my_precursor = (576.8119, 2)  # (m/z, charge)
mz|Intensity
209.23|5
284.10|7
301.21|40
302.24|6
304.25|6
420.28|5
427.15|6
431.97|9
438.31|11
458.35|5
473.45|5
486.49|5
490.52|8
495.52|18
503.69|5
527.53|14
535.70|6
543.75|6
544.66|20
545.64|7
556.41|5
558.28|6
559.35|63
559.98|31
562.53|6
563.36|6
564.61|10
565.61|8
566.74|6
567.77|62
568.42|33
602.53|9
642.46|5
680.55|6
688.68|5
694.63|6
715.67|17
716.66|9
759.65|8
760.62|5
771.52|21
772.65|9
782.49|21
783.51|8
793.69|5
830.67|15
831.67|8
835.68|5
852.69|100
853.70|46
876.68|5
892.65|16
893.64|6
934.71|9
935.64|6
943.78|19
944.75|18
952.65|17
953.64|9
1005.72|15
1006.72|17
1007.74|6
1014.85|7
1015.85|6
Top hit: YHHLELVNK 0.99
Elemental formula: C53H81N15O14 | Share of listed intensity explained: 41% | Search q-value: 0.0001 | Observed mass: 1151.609 Da | Stretches of unproven order: Y1-H2
Assigned peaks:
| m/z | ion |
|---|---|
| 852.69 | y7 |
| 567.77 | precursor-H2O++ |
| 853.70 | y7 isotope |
| 301.21 | b2 |
| 1006.72 | b8 |
| 715.67 | y6 |
| 892.65 | b7 |
| 438.31 | b3 |
| 602.53 | y5 |
| 716.66 | y6 isotope |
| 1007.74 | b8 isotope |
| 680.55 | b5 |
| 893.64 | b7 isotope |
| 793.69 | b6 |
| 420.28 | b3-H2O |
| 473.45 | y4 |
| 835.68 | y7-NH3 |

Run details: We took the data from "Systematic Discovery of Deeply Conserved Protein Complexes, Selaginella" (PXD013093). The origin of the sample is Selaginella moellendorffii. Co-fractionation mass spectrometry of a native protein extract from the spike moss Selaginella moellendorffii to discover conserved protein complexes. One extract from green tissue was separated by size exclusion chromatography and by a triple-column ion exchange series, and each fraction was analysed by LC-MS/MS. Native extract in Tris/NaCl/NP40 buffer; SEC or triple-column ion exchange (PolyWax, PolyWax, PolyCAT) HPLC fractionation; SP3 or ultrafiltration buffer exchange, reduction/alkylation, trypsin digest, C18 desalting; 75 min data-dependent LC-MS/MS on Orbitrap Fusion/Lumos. Sample details: run type: fraction series; material: green tissue; extract: native protein extract, size exclusion chromatography; fraction: SEC fraction 26. Protease for the digest: trypsin. Mass spectrometer used: Orbitrap Fusion Lumos. Fragment masses are of low resolution, good to about 0.5 m/z.